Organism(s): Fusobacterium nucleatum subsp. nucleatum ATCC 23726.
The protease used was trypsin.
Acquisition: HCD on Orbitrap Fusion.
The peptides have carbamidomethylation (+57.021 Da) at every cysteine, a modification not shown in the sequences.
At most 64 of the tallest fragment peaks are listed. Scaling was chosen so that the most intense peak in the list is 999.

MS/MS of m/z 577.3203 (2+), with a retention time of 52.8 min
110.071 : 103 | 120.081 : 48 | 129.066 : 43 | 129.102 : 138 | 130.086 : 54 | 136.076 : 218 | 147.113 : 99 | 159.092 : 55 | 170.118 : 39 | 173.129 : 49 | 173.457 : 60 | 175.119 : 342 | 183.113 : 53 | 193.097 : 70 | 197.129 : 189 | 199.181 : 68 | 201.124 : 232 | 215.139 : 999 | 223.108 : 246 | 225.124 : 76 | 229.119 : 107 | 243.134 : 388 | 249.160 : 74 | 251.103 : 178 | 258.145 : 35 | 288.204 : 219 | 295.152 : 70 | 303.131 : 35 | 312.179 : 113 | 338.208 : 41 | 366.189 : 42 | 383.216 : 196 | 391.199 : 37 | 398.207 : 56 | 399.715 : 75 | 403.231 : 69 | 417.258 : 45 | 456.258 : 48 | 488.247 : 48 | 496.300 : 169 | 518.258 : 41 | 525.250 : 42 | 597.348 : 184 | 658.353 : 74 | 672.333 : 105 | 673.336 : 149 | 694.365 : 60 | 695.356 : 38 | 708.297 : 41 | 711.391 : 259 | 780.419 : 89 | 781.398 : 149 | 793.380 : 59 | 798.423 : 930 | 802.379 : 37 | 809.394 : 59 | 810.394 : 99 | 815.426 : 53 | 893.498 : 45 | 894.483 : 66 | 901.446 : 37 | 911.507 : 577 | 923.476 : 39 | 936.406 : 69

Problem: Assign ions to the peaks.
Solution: 175.119 [y1] | 312.179 [y2] | 383.216 [y3] | 496.300 [y4] | 597.348 [y5] | 711.391 [y6] | 798.423 [y7] | 399.715 [y7^2] | 911.507 [y8] | 456.258 [y8^2] | 243.134 [b2] | 295.152 [y2-17] | 366.189 [y3-17] | 694.365 [y6-17] | 780.419 [y7-18] | 781.398 [y7-17] | 391.199 [y7-17^2] | 893.498 [y8-18] | 894.483 [y8-17] | 225.124 [b2-18] | 338.208 [b3-18] | 215.139 [a2] | 173.129 [internal-IS-28] | 183.113 [internal-IS-18] | 201.124 [internal-IS] | 303.131 [internal-SNT] | 110.071 [immonium H]

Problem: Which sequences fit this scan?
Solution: EIISNTLAHR
Reliability: very strong

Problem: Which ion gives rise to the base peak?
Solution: Peak at m/z 215.139, assigned a2: the first 2 residues (EI), charge 1+, minus CO.

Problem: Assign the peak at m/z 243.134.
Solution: m/z 243.134: b2, the first 2 residues (EI), charge 1+.

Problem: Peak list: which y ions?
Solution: y1, y2, y3, y4, y5, y6, y7 and y8.

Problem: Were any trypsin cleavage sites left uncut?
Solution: Missed sites: 0.